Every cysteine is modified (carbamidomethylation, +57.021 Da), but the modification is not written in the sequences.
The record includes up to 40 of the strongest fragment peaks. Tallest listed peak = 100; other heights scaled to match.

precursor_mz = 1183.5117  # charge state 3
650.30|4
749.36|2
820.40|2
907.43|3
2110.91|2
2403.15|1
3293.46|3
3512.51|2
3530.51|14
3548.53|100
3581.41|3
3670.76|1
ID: QYWEYQFQHQPSQEECEGSSLSAVFEHFA
Est. probability: 60%
Observed mass: 3547.513 Da
Fragment ions:
3548.53  parent
650.30  y5
907.43  y8
2110.91  y19
749.36  y6
820.40  y7

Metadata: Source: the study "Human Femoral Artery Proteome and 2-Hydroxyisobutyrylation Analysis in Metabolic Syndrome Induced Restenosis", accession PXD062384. The origin of the sample is Homo sapiens. Cleavage enzyme: trypsin. For these measurements the instrument was timsTOF Pro. The peak lists were processed by MaxQuant, which moves fragments of known charge to their 1+ m/z.